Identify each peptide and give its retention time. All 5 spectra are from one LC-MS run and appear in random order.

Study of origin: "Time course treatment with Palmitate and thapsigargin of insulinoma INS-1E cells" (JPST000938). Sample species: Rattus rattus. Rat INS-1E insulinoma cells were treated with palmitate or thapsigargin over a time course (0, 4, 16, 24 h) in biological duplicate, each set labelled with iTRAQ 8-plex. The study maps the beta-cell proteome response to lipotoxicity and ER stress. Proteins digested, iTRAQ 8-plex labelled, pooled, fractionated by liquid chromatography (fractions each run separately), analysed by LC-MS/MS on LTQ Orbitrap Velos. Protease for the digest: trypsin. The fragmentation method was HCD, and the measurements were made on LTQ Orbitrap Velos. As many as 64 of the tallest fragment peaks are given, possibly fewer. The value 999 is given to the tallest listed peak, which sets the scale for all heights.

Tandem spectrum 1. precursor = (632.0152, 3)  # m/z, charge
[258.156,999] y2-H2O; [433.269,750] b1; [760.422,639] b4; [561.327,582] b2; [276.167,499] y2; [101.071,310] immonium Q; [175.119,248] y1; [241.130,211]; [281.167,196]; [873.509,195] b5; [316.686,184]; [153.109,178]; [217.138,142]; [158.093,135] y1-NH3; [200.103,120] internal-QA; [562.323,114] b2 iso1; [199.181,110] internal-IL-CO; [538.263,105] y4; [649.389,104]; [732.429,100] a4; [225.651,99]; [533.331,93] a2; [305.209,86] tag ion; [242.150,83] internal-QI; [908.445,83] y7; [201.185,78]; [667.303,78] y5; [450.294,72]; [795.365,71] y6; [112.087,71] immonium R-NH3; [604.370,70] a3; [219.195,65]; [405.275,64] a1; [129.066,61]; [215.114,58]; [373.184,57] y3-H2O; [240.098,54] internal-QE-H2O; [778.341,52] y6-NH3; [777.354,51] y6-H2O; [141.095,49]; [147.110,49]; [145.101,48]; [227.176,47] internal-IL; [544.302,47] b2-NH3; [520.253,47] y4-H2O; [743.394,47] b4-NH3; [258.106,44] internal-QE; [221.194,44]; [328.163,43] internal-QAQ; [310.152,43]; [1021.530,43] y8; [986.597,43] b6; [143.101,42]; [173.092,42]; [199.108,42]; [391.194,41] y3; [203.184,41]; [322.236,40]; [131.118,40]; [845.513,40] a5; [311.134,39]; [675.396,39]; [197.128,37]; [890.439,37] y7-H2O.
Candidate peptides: {"[+304.2054]-QQAQILLQEFDTR": "very strong"}
Elution time: 71.9 minutes

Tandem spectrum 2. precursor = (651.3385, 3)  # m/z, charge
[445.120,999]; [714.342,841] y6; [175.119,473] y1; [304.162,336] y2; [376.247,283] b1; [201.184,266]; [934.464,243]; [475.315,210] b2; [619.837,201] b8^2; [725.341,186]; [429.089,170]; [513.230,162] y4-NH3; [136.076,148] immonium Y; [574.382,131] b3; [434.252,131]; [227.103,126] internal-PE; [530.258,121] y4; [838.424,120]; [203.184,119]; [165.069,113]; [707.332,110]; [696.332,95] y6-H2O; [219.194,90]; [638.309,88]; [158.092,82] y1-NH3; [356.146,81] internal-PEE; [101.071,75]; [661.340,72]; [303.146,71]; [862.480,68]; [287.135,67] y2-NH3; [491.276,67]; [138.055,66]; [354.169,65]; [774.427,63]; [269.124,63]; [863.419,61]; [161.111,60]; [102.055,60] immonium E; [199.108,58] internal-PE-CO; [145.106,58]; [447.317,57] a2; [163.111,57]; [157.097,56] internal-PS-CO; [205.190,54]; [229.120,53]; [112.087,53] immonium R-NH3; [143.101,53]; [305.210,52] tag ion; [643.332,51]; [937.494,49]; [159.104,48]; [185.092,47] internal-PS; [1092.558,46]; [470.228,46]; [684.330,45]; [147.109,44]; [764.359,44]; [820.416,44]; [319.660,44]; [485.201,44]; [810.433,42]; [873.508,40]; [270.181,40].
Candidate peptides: {"[+304.2054]-AVVYRETDPSPEER": "very strong"}
Elution time: 30.4 minutes

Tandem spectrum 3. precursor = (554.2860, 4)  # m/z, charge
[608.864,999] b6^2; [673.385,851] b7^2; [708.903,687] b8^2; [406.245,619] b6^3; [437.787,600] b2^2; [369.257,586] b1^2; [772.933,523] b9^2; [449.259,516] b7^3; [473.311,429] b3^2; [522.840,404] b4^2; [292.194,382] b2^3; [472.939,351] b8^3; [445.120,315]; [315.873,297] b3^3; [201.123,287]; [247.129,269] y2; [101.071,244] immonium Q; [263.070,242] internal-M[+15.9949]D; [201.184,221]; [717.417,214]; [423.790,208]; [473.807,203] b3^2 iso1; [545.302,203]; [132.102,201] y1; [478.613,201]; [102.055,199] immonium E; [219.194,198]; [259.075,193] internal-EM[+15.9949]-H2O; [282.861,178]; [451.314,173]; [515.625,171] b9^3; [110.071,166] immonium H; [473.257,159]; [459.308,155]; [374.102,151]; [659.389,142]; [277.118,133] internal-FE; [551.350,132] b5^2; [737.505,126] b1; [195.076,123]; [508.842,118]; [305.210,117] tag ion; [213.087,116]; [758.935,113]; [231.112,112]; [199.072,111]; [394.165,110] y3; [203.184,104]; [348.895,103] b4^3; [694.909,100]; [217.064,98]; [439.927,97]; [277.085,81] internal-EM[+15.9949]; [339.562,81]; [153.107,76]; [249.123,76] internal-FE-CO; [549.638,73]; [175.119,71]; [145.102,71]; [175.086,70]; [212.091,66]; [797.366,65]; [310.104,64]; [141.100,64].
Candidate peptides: {"[+304.2054]-K[+304.2054]HAVGDEAQFEM[+15.9949]DI": "very strong"}
Elution time: 52.1 minutes

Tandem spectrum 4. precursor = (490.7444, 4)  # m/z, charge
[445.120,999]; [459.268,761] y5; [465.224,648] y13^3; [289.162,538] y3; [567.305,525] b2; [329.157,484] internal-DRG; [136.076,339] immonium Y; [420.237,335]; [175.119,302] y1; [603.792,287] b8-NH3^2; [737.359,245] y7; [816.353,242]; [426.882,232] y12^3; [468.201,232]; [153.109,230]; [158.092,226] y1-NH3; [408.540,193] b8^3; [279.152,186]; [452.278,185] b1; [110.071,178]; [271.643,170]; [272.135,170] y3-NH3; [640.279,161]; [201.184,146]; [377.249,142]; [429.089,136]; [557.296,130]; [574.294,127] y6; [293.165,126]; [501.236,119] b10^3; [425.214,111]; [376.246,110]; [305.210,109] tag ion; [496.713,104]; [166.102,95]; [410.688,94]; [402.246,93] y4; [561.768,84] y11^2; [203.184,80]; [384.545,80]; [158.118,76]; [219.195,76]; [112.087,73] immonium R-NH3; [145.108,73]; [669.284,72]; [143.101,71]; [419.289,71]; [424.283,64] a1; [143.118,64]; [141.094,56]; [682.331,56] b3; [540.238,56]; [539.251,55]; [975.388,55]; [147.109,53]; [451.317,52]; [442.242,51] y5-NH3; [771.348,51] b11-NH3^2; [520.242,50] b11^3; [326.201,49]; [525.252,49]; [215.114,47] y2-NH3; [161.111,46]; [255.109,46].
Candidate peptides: {"[+304.2054]-FDDRGRGDYDGIGGR": "very strong"}
Elution time: 35.0 minutes

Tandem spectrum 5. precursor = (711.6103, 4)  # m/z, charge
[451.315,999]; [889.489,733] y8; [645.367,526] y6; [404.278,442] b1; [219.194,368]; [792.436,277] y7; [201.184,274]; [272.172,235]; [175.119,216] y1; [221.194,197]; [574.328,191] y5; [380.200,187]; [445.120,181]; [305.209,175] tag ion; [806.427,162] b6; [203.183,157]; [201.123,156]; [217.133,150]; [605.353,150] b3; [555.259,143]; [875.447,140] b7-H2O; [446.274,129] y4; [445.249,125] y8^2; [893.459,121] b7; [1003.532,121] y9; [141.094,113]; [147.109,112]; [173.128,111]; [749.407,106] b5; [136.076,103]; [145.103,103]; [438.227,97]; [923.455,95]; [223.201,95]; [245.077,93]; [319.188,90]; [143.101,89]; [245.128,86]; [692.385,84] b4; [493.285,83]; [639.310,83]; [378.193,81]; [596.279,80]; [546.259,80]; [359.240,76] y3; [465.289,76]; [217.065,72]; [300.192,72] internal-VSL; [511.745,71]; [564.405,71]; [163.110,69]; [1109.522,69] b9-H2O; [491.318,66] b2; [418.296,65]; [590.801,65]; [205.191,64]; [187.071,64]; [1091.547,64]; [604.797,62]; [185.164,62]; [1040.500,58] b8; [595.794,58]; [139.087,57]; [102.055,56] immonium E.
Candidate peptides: {"[+304.2054]-VSNSGGSM[+15.9949]SVSLVADENPFAQSALR": "very strong"}
Elution time: 70.7 minutes